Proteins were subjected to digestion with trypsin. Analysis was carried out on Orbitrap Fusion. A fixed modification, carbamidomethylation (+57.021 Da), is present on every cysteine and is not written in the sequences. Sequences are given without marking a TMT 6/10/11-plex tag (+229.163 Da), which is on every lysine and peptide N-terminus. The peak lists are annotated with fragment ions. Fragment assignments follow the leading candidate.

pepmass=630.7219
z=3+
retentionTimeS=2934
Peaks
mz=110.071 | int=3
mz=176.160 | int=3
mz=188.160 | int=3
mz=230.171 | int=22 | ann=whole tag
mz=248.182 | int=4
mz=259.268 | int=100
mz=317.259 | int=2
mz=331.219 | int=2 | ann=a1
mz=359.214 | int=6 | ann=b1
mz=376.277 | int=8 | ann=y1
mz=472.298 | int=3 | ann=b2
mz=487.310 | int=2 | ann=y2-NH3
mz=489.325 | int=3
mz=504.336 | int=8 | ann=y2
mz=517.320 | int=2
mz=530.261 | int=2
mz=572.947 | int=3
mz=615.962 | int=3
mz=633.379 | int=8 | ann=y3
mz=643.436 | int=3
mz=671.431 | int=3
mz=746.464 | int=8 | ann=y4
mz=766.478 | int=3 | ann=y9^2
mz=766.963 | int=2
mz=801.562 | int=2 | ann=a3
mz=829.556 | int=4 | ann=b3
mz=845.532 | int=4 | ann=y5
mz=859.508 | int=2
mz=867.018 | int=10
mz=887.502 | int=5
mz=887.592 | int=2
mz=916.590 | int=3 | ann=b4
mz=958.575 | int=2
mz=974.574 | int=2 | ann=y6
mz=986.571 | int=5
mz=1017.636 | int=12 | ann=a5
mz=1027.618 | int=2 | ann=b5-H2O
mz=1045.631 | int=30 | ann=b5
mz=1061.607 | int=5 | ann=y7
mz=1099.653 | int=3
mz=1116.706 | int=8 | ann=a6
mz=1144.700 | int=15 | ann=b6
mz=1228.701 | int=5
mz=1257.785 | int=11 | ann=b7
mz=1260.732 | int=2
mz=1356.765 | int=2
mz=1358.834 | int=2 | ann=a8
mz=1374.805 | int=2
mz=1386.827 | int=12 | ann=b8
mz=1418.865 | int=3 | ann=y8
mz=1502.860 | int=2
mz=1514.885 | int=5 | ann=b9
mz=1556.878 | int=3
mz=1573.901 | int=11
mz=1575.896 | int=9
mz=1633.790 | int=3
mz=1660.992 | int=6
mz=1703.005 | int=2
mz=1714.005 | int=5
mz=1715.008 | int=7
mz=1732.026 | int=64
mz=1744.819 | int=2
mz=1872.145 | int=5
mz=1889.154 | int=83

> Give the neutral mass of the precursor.
Subtract 1.00728 from the m/z and multiply the result by 3: 1889.144 Da.

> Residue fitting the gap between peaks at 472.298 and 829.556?
The interval measures 357.258 and matches lysine (K) with a TMT 6/10/11-plex tag, residue mass 357.258.

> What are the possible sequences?
ELKSEVLEQK 99%